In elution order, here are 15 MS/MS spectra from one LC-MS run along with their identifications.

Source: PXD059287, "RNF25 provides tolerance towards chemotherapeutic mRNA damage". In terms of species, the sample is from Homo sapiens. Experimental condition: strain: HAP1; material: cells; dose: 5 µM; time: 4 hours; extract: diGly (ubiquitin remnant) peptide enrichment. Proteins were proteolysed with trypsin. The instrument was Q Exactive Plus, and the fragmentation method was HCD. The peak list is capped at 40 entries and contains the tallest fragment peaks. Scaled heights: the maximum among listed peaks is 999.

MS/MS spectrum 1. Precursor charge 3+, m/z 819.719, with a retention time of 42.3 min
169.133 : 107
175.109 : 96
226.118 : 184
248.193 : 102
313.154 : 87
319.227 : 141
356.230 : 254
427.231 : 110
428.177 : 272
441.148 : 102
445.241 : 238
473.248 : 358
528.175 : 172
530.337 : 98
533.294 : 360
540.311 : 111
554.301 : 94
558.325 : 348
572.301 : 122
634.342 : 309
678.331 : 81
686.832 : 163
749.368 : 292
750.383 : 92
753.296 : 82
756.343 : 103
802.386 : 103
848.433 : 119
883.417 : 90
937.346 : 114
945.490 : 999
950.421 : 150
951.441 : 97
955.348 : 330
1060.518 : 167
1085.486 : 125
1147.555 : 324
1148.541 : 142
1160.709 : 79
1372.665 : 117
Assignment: TTK[+114.0429]IPC[+125.0477]DSPQSDPVDTPTSTK
Est. probability: 90%
Other contenders: nothing close
Neutral mass: 2456.135 Da
Explained peaks:
945.490: y9
533.294: y5
473.248: y9 2+
558.325: b4
1147.555: y11
634.342: y6
749.368: y7
428.177: DSPQ internal
356.230: K[+114.0429]I internal
445.241: b3
226.118: PQ internal
528.175: PC[+125.0477]DS internal
1060.518: y10
686.832: y13 2+
950.421: y17 2+
1085.486: b8
848.433: y8
1372.665: y13
540.311: b4-H2O
427.231: b3-H2O
175.109: a2

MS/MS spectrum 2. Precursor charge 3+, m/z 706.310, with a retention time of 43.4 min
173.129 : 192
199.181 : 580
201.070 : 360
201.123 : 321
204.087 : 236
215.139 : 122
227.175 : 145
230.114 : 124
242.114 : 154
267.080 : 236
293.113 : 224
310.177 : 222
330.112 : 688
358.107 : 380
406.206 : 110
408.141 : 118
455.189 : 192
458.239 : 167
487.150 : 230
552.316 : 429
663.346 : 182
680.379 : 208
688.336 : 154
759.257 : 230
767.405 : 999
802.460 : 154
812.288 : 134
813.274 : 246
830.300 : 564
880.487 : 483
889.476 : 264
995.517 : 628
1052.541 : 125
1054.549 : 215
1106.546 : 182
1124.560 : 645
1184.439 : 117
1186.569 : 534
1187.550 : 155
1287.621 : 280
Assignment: C[+125.0477]EETGNAYEDLSQK[+114.0429]YK
Est. probability: 90%
Other contenders: nothing close
Neutral mass: 2115.908 Da
Explained peaks:
767.405: y5
330.112: a2
1124.560: y8
995.517: y7
830.300: b7
880.487: y6
552.316: y3
358.107: b2
201.070: a1
201.123: LS internal
1287.621: y9
813.274: b7-NH3
759.257: b6
487.150: b3
293.113: YE internal
310.177: y2
680.379: y4
173.129: LS-CO internal
663.346: y4-NH3
1106.546: y8-H2O
458.239: SQK[+114.0429] internal
812.288: b7-H2O
408.141: YED internal
406.206: K[+114.0429]Y internal

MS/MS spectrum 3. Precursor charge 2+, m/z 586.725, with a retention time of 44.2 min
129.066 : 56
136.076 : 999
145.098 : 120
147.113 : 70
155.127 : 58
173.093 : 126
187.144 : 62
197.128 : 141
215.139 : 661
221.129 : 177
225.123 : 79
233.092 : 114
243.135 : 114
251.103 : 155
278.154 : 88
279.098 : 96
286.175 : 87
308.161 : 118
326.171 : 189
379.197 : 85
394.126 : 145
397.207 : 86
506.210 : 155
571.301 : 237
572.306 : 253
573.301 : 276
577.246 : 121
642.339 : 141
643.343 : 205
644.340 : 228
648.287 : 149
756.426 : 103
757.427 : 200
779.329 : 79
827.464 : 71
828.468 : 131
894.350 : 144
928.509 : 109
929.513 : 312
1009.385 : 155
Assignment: YDDMAAC[+125.0477]MK
Est. probability: 90%
Other contenders: nothing close
Neutral mass: 1171.435 Da
Explained peaks:
136.076: imm Y
1009.385: y8
251.103: a2
506.210: y3
648.287: y5
394.126: b3
894.350: y7
577.246: y4
279.098: b2
278.154: y2
779.329: y6
147.113: y1

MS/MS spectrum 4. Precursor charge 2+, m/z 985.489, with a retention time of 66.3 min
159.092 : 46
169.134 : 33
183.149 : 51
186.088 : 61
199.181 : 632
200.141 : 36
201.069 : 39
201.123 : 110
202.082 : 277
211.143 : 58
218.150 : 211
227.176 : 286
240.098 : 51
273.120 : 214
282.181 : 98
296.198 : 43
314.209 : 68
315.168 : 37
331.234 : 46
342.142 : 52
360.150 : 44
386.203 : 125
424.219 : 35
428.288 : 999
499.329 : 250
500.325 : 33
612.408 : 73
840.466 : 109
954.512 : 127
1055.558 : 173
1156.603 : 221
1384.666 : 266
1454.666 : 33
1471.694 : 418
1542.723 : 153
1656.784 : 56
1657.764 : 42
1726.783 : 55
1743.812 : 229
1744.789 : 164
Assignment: IISNASC[+125.0477]TTNC[+125.0477]LAPLAK
Est. probability: 90%
Other contenders: nothing close
Neutral mass: 1968.963 Da
Explained peaks:
428.288: y4
199.181: a2
1471.694: y12
227.176: b2
202.082: SN internal
1384.666: y11
499.329: y5
1743.812: y15
1156.603: y10
273.120: SNA internal
218.150: y2
1055.558: y9
954.512: y8
386.203: ISNA internal
201.123: y2-NH3
840.466: y7
282.181: LAP internal
612.408: y6
314.209: b3
186.088: NA internal
211.143: PL internal
1656.784: y14
1726.783: y15-NH3
183.149: PL-CO internal
331.234: y3
360.150: SNAS internal
296.198: b3-H2O
315.168: ISN internal
200.141: y2-H2O
1454.666: y12-NH3

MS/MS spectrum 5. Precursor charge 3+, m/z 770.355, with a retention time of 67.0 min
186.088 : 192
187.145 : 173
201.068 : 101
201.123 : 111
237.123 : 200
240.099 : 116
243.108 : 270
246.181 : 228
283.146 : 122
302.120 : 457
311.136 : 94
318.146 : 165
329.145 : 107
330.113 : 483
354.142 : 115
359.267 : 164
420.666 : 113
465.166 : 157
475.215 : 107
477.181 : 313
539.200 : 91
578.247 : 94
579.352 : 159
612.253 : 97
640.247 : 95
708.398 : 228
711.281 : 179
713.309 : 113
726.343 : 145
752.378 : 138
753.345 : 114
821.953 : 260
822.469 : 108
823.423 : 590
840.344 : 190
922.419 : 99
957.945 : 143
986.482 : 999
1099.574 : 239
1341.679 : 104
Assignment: TC[+125.0477]FYAEQGGQIYDEGYLVK
Est. probability: 90%
Other contenders: nothing close
Neutral mass: 2308.043 Da
Explained peaks:
986.482: y8
823.423: y7
330.113: b2
302.120: a2
477.181: b3
243.108: QGG internal
1099.574: y9
246.181: y2
708.398: y6
186.088: QG internal
711.281: b5
359.267: y3
579.352: y5
465.166: YDEG internal
329.145: AEQ internal
1341.679: y12
612.253: a4
640.247: b4
311.136: AEQ-H2O internal
539.200: C[+125.0477]FY internal

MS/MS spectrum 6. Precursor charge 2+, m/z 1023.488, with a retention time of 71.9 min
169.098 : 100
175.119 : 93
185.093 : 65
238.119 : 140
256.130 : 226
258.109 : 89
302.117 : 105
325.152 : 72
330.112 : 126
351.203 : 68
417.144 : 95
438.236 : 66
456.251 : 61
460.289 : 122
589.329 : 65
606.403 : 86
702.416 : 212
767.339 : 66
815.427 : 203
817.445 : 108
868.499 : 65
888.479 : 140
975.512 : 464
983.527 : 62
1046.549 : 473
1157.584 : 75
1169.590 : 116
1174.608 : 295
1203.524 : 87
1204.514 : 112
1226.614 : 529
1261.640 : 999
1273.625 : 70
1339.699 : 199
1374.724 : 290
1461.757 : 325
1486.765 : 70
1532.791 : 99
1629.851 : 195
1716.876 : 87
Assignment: TC[+125.0477]SPASLSQASADLEATLR
Est. probability: 90%
Other contenders: nothing close
Neutral mass: 2044.961 Da
Explained peaks:
1261.640: y12
1046.549: y10
975.512: y9
1461.757: y14
1174.608: y11
1374.724: y13
256.130: SPA internal
702.416: y6
815.427: y16 2+
1629.851: y16
888.479: y8
238.119: SPA-H2O internal
330.112: b2
460.289: y4
817.445: y7
302.117: a2
169.098: PA internal
1532.791: y15
417.144: b3
175.119: y1
1716.876: y17
1157.584: y11-NH3
767.339: b7-H2O
589.329: y5
185.093: SP internal

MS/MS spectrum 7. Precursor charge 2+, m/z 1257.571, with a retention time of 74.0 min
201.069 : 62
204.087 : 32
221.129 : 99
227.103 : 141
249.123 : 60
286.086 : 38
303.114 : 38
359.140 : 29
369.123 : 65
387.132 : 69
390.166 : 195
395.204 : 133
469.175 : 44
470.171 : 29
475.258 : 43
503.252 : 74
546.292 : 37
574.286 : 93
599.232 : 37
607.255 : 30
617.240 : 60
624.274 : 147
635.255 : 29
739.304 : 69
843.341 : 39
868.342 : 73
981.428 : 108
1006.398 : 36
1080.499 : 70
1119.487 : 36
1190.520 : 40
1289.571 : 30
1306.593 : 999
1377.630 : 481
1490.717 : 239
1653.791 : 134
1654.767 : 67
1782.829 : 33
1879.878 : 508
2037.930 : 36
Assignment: TFC[+125.0477]GTPEYLAPEVLEDNDYGR
Est. probability: 90%
Other contenders: nothing close
Neutral mass: 2513.127 Da
Explained peaks:
1306.593: y11
1879.878: y16
1377.630: y12
1490.717: y13
390.166: PEY internal
624.274: y5
227.103: PE internal
1653.791: y14
395.204: y3
981.428: y8
221.129: a2
574.286: PEYLA internal
503.252: PEYL internal
868.342: y7
1080.499: y9
387.132: C[+125.0477]GT internal
739.304: y6
369.123: C[+125.0477]GT-H2O internal
617.240: b5-H2O
249.123: b2
1190.520: b10-H2O
843.341: b7-H2O
286.086: C[+125.0477]G internal
2037.930: y18
1119.487: b9-H2O
1006.398: b8-H2O
1782.829: y15
607.255: y5-NH3
1289.571: y11-NH3
635.255: b5

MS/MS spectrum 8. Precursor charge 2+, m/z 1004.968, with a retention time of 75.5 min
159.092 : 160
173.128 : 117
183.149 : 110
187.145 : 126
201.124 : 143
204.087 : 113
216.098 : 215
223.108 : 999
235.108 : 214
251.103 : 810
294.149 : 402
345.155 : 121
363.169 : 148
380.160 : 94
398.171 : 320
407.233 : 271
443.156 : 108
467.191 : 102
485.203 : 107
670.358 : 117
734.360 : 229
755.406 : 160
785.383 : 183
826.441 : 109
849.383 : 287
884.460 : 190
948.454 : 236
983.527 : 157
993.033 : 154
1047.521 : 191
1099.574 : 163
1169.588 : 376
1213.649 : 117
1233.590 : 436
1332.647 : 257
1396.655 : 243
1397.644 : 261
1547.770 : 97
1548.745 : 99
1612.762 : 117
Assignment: SYFSQYGEVVDC[+125.0477]VIM[+15.9949]K
Est. probability: 90%
Other contenders: nothing close
Neutral mass: 2007.921 Da
Explained peaks:
223.108: a2
251.103: b2
1233.590: y10
294.149: y2
1169.588: y10-CH4SO
398.171: b3
849.383: y6
407.233: y3
1332.647: y11-CH4SO
1396.655: y11
948.454: y7
734.360: y5
216.098: SQ internal
235.108: FS internal
1047.521: y8
884.460: y7-CH4SO
785.383: y6-CH4SO
983.527: y8-CH4SO
363.169: FSQ internal
345.155: FSQ-H2O internal
670.358: y5-CH4SO
485.203: b4
467.191: b4-H2O
380.160: b3-H2O

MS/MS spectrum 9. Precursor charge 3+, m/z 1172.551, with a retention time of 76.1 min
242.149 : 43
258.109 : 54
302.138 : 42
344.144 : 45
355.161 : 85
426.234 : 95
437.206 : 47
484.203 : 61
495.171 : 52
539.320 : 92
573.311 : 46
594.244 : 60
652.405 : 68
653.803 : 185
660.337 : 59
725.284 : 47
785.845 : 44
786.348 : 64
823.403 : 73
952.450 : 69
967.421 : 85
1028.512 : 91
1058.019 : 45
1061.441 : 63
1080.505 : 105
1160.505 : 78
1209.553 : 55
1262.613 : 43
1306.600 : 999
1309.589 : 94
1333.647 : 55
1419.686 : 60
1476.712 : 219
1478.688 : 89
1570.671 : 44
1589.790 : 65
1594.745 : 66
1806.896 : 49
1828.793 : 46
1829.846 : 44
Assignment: VSDYEMK[+114.0429]LM[+15.9949]DLDVEQLGIPEQEYSC[+125.0477]VVK
Est. probability: 90%
Other contenders: nothing close
Neutral mass: 3514.631 Da
Explained peaks:
1306.600: y10
1476.712: y12
653.803: y10 2+
1080.505: b8
967.421: b7
355.161: PEQ internal
823.403: y6
952.450: y7
1589.790: y13
786.348: b12 2+ 13C
484.203: PEQE internal
1419.686: y11
594.244: b5
660.337: y5
1209.553: y9
258.109: EQ internal
495.171: SDYE internal
725.284: b6
573.311: y4
344.144: DLD internal
1829.846: y15-NH3
785.845: b12 2+
1570.671: b12
242.149: QL internal
302.138: b3

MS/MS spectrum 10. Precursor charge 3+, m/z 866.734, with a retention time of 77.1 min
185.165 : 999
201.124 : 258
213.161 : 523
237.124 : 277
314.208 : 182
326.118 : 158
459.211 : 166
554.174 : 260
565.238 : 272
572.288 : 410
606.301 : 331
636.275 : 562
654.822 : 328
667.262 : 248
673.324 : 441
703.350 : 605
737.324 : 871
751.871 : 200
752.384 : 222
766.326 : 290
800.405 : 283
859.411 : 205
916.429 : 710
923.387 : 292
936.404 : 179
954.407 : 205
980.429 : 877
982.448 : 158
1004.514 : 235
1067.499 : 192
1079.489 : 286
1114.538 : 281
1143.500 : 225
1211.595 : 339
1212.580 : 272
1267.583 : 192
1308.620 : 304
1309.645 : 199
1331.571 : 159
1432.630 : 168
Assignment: LVTSPC[+125.0477]C[+125.0477]IVTSTYGWTANM[+15.9949]ER
Est. probability: 90%
Other contenders: nothing close
Neutral mass: 2597.180 Da
Explained peaks:
185.165: a2
980.429: y8
737.324: y6
916.429: y8-CH4SO
636.275: y5
213.161: b2
673.324: y6-CH4SO
923.387: y7
766.326: PC[+125.0477]C[+125.0477]IV internal
1079.489: y9-CH4SO
565.238: y4
554.174: PC[+125.0477]C[+125.0477] internal
201.124: VT internal
667.262: PC[+125.0477]C[+125.0477]I internal
1143.500: y9
859.411: y7-CH4SO
954.407: b7
1267.583: b10
1067.499: b8
314.208: b3
936.404: b7-H2O
1432.630: y12
1331.571: y11
326.118: PC[+125.0477] internal

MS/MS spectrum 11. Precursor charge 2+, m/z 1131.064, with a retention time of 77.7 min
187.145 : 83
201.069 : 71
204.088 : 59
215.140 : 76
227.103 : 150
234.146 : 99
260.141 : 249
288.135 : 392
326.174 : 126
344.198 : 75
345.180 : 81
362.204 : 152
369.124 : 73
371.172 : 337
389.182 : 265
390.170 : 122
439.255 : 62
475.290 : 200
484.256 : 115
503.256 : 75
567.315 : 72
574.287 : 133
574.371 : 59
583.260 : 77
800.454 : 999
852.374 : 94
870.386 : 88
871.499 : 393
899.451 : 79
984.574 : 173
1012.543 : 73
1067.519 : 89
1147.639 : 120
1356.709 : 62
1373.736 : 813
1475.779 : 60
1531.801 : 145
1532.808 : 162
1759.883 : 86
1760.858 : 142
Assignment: TWTLC[+125.0477]GTPEYLAPEVIQSK
Est. probability: 90%
Other contenders: nothing close
Neutral mass: 2260.113 Da
Explained peaks:
800.454: y7
1373.736: y12
871.499: y8
288.135: b2
371.172: b3-H2O
389.182: b3
260.141: a2
475.290: y4
984.574: y9
1532.808: y14 13C
362.204: y3
227.103: PE internal
1531.801: y14
574.287: PEYLA internal
326.174: PEV internal
390.170: PEY internal
1147.639: y10
484.256: b4-H2O
234.146: y2
870.386: b7-H2O
1759.883: y15
187.145: TL-CO internal
345.180: y3-NH3
215.140: TL internal
344.198: y3-H2O
567.315: PEVIQ internal
439.255: PEVI internal
1356.709: y12-NH3

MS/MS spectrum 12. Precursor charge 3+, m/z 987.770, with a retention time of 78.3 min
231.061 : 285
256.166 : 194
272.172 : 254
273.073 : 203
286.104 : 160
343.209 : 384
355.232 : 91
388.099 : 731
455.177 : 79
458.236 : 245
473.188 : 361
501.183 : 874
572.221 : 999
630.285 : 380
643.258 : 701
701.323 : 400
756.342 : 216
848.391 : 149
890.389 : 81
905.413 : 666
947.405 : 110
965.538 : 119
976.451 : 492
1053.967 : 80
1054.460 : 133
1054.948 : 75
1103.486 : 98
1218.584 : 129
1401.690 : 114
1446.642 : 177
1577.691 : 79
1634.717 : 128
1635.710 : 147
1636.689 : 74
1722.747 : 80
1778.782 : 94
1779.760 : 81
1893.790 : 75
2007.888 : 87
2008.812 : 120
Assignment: [+42.0106]-DDDIAALVVDNGSGMC[+125.0477]K[+114.0429]AGFAGDDAPR
Est. probability: 90%
Other contenders: nothing close
Neutral mass: 2960.288 Da
Explained peaks:
572.221: b5
501.183: b4
388.099: b3
643.258: b6
905.413: y9
976.451: y10
701.323: y7
343.209: y3
630.285: y6
473.188: a4
231.061: DD internal
272.172: y2
458.236: y4
756.342: b7
273.073: b2
256.166: IAA internal
1446.642: y12
848.391: y8
1635.710: y14 13C
1218.584: y11
1634.717: y14
1103.486: y20 2+
355.232: AALV internal
1577.691: y13

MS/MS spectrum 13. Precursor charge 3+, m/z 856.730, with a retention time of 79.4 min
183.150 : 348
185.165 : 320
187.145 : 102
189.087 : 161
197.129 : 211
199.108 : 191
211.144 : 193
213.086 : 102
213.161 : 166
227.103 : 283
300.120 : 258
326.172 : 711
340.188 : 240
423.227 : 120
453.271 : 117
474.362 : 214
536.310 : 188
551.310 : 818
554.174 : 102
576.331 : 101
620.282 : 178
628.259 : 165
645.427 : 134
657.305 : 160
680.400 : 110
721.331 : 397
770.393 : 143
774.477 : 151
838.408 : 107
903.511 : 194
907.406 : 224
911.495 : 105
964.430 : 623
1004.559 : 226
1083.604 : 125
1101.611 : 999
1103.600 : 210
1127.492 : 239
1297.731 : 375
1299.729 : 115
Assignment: LVSSPC[+125.0477]C[+125.0477]IVTSTYGWTANMER
Est. probability: 90%
Other contenders: nothing close
Neutral mass: 2567.168 Da
Explained peaks:
964.430: y8
721.331: y6
185.165: a2
1127.492: y9
907.406: y7
620.282: y5
213.161: b2
554.174: PC[+125.0477]C[+125.0477] internal

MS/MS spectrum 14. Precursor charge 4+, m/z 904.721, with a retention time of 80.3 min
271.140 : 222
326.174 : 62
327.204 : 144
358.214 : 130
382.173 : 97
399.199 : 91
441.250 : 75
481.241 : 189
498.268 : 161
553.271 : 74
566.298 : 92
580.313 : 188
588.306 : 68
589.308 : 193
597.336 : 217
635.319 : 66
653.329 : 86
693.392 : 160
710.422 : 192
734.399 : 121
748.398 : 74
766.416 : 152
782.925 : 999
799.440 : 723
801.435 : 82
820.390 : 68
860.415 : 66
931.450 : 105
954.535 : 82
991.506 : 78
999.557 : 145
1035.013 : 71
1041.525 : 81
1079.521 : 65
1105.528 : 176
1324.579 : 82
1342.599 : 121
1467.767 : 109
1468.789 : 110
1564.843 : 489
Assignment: GNVQVVIPFLTESYSSSQDPPEK[+114.0429]SIPIC[+125.0477]TLK
Est. probability: 90%
Other contenders: nothing close
Neutral mass: 3614.855 Da
Explained peaks:
782.925: y12 2+
799.440: y6
1564.843: y12
271.140: b3
597.336: b6
589.308: y4
710.422: b7
481.241: b5-NH3
580.313: b6-NH3
498.268: b5
693.392: b7-NH3
999.557: y8
327.204: VQV internal
358.214: IPF internal
734.399: y11 2+
382.173: b4-NH3
566.298: PPEK[+114.0429] internal
399.199: b4
653.329: PPEK[+114.0429]S internal
954.535: b9
991.506: y16 2+
1035.013: y17 2+
588.306: PFLTE internal

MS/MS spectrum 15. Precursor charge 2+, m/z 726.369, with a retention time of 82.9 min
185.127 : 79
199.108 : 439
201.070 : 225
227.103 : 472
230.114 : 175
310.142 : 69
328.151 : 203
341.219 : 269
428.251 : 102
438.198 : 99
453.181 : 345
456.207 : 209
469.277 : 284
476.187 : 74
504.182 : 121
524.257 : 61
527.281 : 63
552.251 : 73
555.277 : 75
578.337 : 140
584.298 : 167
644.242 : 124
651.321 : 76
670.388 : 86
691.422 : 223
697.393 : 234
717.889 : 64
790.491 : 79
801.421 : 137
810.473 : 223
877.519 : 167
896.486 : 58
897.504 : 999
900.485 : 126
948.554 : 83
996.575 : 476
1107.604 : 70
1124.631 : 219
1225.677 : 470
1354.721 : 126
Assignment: [-17.0265]-QIC[+125.0477]VVMLESPPK
Est. probability: 90%
Other contenders: nothing close
Neutral mass: 1450.723 Da
Explained peaks:
453.181: b3
341.219: y3
801.421: y7
900.485: y8
428.251: y4
651.321: b5
552.251: b4
524.257: a4